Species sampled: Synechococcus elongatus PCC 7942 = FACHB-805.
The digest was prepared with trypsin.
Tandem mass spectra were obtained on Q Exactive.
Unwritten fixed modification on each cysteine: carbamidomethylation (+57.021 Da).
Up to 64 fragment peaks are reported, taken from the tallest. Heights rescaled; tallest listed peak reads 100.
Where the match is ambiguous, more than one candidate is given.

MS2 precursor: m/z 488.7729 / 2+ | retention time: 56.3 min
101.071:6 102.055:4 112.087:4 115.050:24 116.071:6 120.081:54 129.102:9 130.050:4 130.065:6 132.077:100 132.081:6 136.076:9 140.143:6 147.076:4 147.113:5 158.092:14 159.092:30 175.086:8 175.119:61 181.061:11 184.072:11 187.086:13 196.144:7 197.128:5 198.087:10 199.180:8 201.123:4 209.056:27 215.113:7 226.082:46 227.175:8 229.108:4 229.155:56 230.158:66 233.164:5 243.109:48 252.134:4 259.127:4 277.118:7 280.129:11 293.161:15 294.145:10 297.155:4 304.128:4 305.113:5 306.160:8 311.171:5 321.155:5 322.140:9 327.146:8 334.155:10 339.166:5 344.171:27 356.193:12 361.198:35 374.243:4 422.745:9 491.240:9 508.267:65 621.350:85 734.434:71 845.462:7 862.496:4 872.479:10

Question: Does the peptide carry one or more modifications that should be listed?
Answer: No modification to report.

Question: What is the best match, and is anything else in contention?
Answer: NQLLFWR, probability 99%

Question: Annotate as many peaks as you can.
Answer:
mz,ion
101.071,imm. Q
112.087,imm. R-NH3
120.081,imm. F
158.092,y1-NH3
159.092,imm. W
175.119,y1
199.180,int LL-CO
215.113,a2
226.082,b2-NH3
227.175,int LL
243.109,b2
306.160,int FW-CO
334.155,int FW
339.166,b3-NH3
344.171,y2-NH3
356.193,b3
361.198,y2
374.243,int LLF
491.240,y3-NH3
508.267,y3
621.350,y4
734.434,y5
845.462,y6-NH3
862.496,y6

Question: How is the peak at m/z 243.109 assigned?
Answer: The ion b2 gives the peak at m/z 243.109; it corresponds to the first 2 residues (NQ), charge 1+.

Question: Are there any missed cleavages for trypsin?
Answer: No.

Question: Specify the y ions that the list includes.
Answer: y1, y2, y3, y4, y5 and y6.

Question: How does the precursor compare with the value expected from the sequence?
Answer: That is an error of +2.3 ppm, since the calculated m/z is 488.7718.